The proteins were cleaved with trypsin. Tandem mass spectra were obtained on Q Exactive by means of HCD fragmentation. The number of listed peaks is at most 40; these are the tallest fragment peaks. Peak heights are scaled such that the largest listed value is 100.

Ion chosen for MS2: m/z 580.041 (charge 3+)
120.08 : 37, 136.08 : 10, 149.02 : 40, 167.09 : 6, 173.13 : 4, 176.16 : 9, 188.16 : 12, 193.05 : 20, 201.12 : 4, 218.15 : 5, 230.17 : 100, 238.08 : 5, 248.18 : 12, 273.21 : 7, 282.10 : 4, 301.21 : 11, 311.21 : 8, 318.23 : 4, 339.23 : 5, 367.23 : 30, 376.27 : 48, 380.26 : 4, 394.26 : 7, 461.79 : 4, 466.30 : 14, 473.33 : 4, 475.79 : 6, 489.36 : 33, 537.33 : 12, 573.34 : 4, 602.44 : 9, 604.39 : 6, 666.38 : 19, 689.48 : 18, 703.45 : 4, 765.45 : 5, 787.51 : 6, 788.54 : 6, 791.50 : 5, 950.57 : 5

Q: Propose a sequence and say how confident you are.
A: (tmt)-AK(tmt)EYVSLLK(tmt)
Probability: 0.99

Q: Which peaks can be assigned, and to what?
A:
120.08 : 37 ?, 136.08 : 10 imm(Y), 149.02 : 40 ?, 167.09 : 6 ?, 173.13 : 4 ?, 176.16 : 9 ?, 188.16 : 12 ?, 193.05 : 20 ?, 201.12 : 4 ?, 218.15 : 5 ?, 230.17 : 100 intact tag, 238.08 : 5 ?, 248.18 : 12 ?, 273.21 : 7 a1+, 282.10 : 4 ?, 301.21 : 11 b1+, 311.21 : 8 ?, 318.23 : 4 ?, 339.23 : 5 ?, 367.23 : 30 ?, 376.27 : 48 y1+, 380.26 : 4 ?, 394.26 : 7 b3++, 461.79 : 4 ?, 466.30 : 14 ?, 473.33 : 4 ?, 475.79 : 6 b4++, 489.36 : 33 y2+, 537.33 : 12 ?, 573.34 : 4 ?, 602.44 : 9 y3+, 604.39 : 6 ?, 666.38 : 19 ?, 689.48 : 18 y4+, 703.45 : 4 ?, 765.45 : 5 ?, 787.51 : 6 b3+, 788.54 : 6 y5+, 791.50 : 5 ?, 950.57 : 5 b4+